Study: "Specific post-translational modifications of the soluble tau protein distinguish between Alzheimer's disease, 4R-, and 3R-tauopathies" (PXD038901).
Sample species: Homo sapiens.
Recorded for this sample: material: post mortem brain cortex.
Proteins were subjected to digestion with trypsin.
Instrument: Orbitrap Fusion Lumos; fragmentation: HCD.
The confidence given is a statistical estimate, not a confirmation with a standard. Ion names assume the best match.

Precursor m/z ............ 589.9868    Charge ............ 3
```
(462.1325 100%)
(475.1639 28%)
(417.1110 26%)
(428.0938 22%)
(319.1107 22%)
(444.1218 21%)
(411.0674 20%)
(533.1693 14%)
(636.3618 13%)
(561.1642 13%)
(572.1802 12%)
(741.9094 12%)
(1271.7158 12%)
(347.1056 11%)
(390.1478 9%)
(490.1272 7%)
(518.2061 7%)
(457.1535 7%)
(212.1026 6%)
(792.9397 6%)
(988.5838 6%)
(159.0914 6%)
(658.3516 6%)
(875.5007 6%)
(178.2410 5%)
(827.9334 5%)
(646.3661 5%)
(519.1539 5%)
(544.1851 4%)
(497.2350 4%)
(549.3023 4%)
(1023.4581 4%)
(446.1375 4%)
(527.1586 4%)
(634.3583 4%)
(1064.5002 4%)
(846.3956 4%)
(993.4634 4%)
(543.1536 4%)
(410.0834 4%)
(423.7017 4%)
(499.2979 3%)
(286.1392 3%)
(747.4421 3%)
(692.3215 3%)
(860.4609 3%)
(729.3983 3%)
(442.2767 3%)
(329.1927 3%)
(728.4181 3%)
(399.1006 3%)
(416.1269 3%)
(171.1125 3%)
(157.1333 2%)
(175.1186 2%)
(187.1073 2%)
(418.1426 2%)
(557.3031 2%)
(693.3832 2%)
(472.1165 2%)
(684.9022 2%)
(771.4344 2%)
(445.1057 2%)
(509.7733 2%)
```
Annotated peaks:
| m/z | ion |
|---|---|
| 159.0914 | imm. W |
| 171.1125 | b2 |
| 286.1392 | b3 |
| 497.2350 | b5 |
| 634.3583 | y5 |
| 636.3618 | y10 2+ |
| 693.3832 | y11 2+ |
| 741.9094 | y12 2+ |
| 747.4421 | y6 |
| 827.9334 | y14 2+ |
| 875.5007 | y7 |
| 988.5838 | y8 |
| 1271.7158 | y10 |
Suggested sequence: IGDPNPWLQIDLMKK
How sure: 0.99
Formula: C81H130N20O22S; Theoretical neutral mass: 1766.9389 Da; Explained intensity: 15%; Backbone bonds with an ion: 9 of 14; Protein's organism: Homo sapiens; Measured neutral mass: 1766.939 Da